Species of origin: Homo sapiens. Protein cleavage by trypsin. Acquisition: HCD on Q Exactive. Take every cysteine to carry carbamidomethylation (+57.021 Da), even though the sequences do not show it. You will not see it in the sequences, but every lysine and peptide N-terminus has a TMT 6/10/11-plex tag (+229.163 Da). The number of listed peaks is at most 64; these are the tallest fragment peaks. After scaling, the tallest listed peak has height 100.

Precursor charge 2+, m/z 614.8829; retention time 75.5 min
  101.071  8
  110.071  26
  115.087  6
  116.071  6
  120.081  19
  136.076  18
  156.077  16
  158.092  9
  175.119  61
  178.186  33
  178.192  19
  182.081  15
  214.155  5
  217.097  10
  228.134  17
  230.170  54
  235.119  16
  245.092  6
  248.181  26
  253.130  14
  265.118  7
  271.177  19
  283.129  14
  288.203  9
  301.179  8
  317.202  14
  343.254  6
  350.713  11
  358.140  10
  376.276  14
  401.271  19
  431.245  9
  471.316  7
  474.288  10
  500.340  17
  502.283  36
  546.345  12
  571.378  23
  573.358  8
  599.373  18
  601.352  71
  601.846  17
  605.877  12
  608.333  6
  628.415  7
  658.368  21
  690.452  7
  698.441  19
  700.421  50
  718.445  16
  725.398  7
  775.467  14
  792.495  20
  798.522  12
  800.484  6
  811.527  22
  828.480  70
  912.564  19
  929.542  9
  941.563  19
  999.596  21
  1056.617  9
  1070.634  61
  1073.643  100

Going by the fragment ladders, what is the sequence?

The precursor at m/z 614.8829, charge 2+, has a neutral mass of 1227.751 Da.

y ladder, starting at 19.018 for water plus a proton, read from the C-terminus:
y1 175.119: +156.101 = R
y2 288.203: +113.084 = L/I
y? 628.415: +340.212 = a gap, not read here
y? 798.522: +170.107 = a gap consistent with A + V, or G + L/I
y? 912.564: +114.042 = N
Final y -> MH+: 316.19 = S with the terminal +229.16

The b series goes from the N-terminus, and its starting value is a proton (1.007):
b1 317.202: +316.195 = S with the terminal +229.16
b2 431.245: +114.043 = N
b3 502.283: +71.038 = A
b4 601.352: +99.069 = V
b5 700.421: +99.069 = V
b6 828.480: +128.059 = Q
b7 941.563: +113.083 = L/I
Delta (MH+ - H2O - last b): 269.18 = a gap consistent with L/I + R

This spectrum was matched to SNAVVQILR, which has a computed mass of 1227.750 Da. Caveat: nothing in these steps tells L from I.

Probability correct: 0.99
Labelled peaks: 175.119 is y1 +R; 288.203 is y2 +L; 628.415 is y5 +VQI; 798.522 is y7 +AV; 912.564 is y8 +N; 317.202 is b1 +S; 431.245 is b2 +N; 502.283 is b3 +A; 601.352 is b4 +V; 700.421 is b5 +V; 828.480 is b6 +Q; 941.563 is b7 +I; 158.092 is y1-NH3; 271.177 is y2-NH3; 474.288 is a3; 573.358 is a4; 800.484 is a6; 605.877 is p-H2O 2+; 101.071 is Q immonium; 230.170 is whole tag